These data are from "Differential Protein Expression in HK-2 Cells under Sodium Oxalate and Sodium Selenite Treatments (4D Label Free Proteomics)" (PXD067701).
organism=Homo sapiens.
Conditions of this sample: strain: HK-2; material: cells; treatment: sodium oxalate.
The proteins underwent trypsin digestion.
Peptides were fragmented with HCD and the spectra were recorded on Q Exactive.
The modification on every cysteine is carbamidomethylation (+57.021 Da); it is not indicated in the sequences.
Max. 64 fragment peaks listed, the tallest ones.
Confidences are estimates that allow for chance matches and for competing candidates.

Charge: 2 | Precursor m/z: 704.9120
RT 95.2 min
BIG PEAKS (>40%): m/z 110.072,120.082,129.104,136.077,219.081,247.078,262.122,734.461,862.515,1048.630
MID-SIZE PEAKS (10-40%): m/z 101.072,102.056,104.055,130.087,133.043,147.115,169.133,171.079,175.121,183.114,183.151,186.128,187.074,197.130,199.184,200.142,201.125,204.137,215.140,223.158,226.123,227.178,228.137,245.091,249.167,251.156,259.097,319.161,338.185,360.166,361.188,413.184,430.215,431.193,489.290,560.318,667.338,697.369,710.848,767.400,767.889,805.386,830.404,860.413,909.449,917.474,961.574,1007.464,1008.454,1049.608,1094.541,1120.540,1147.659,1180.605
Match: FNVSVQGIIIYR, confident, 99%
Calculated monoisotopic mass: 1407.7874 Da; Cleavages seen: 7 of 11; Neutral mass: 1407.809 Da; Residues whose order the peaks leave open: F1-N2, G7-I10
Assignments: y1 at 175.121; y2 at 338.185; y6 at 734.461; y7 at 862.515; y8 at 961.574; y9 at 1048.630; b2 at 262.122; b3 at 361.188; b2-NH3 at 245.091; b4-H2O at 430.215; b4-NH3 at 431.193; imm Q at 101.072; imm F at 120.082; imm Y at 136.077